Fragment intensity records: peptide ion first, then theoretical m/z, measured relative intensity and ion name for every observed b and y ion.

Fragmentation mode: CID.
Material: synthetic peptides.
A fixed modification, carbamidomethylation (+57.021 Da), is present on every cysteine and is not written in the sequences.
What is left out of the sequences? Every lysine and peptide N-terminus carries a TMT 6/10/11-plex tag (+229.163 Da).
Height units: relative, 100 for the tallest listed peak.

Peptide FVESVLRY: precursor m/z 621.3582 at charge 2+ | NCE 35
182.081	2	y1+
275.671	1	y4++
338.182	6	y2+
377.239	29	b1+
451.266	5	y3+
476.307	19	b2+
530.821	100	b7++
550.335	4	y4+
605.350	57	b3+
637.367	55	y5+
692.382	27	b4+
766.409	20	y6+
791.450	64	b5+
865.478	38	y7+
904.534	42	b6+
1060.635	2	b7+

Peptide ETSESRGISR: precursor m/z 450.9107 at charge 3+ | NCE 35
175.119	5	y1+
262.151	2	y2+
338.198	100	y6++
359.213	7	b1+
375.235	3	y3+
402.720	2	y7++
432.257	21	y4+
460.260	4	b2+
488.749	2	b7++
496.760	9	y9++
545.291	6	b8++
547.292	6	b3+
588.358	3	y5+
588.807	13	b9++
675.390	6	y6+
676.335	31	b4+

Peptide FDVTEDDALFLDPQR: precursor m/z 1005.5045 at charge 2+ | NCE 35
377.239	3	b1+
400.230	73	y3+
492.266	21	b2+
515.257	2	y4+
591.334	7	b3+
628.341	1	y5+
692.382	6	b4+
759.875	5	y13++
775.410	7	y6+
817.389	2	y14++
821.424	9	b5+
888.494	6	y7+
936.451	39	b6+
959.531	46	y8+
1051.478	47	b7+
1074.558	24	y9+
1122.515	10	b8+
1189.585	8	y10+
1235.599	14	b9+
1318.627	2	y11+
1382.668	9	b10+
1419.675	9	y12+
1495.752	8	b11+
1518.743	13	y13+
1610.779	100	b12+
1633.770	3	y14+
1835.890	2	b14+

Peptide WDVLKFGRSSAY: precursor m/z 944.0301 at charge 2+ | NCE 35
416.250	14	b1+
531.276	90	b2+
572.819	4	y8++
583.283	5	y5+
624.381	7	b6++
629.361	5	y9++
630.345	20	b3+
640.305	17	y6+
652.892	4	b7++
678.896	83	y10++
730.943	35	b8++
736.409	19	y11++
743.429	17	b4+
774.459	14	b9++
787.373	32	y7+
817.975	47	b10++
853.493	100	b11++
1100.687	22	b5+
1144.631	24	y8+
1247.755	9	b6+
1257.715	19	y9+
1304.777	5	b7+
1356.784	54	y10+
1460.878	2	b8+
1471.811	16	y11+